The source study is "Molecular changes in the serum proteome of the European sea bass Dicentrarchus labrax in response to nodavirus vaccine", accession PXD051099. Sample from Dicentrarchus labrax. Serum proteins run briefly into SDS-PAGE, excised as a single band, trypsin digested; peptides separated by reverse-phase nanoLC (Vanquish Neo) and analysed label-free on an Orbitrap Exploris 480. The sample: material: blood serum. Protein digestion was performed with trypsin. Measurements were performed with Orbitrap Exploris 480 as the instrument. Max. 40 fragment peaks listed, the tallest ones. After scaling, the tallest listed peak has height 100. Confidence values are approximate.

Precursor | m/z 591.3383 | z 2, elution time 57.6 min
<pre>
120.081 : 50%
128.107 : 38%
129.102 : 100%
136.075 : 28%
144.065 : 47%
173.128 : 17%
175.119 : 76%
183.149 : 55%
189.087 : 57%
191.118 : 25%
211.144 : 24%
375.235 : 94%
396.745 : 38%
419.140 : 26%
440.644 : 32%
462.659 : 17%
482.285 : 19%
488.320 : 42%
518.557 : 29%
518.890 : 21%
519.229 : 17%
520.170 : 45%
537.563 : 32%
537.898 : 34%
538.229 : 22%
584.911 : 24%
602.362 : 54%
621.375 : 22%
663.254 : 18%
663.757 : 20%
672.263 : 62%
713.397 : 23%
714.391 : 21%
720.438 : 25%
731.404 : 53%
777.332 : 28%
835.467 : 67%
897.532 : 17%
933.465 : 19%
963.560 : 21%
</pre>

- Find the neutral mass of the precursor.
  1180.662 Da, obtained as 2 × (m/z − 1.00728).

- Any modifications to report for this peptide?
  None to report.

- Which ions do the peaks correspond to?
  imm. F	120.081
y1	175.119
a2	191.118
y3	375.235
y8^2	482.285
y5	621.375
y6	720.438
y7	835.467
y8	963.560

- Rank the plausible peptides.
  AFKDVFVSLR
Probability correct: 99%

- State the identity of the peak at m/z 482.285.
  m/z 482.285: y8^2, the last 8 residues (KDVFVSLR), charge 2+.

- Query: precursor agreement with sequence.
  Calc. m/z 591.3375, error +1.4 ppm.